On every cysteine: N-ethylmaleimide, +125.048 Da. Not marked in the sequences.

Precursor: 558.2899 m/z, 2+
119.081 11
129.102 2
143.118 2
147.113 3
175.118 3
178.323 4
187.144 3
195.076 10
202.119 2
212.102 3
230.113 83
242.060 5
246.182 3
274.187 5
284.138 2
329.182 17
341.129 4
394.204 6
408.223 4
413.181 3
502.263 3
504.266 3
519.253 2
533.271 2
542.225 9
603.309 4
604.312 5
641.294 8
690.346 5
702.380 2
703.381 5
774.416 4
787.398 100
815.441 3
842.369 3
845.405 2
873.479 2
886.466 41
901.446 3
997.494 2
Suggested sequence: TQVPWEEVK
Estimated confidence: secure
Alternatives: -
Modifications: none | Molecular formula: C51H78N12O16 | Mass error: -0.6 ppm | Termini: one end was not made by the enzyme | Order not fixed by the main ion series: T1-Q2
Assigned peaks: [(129.102, "y1-H2O"), (147.113, "y1"), (202.119, "a2"), (212.102, "b2-H2O"), (230.113, "b2"), (246.182, "y2"), (284.138, "int(PW)"), (329.182, "b3"), (394.204, "y6(2+)"), (408.223, "b4-H2O"), (413.181, "int(PWE)"), (504.266, "y4"), (542.225, "int(PWEE)"), (641.294, "int(PWEEV)"), (690.346, "y5"), (787.398, "y6"), (886.466, "y7"), (997.494, "y8-NH3")]

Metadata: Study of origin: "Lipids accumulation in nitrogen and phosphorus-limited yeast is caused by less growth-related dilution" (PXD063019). Species in the dataset: Yarrowia lipolytica and Rhodotorula toruloides. Sample conditions: strain: IFO0880; material: cells; method: label-free data-dependent acquisition, Orbitrap Fusion Lumos. Digestion enzyme: trypsin. The data were collected using HCD fragmentation.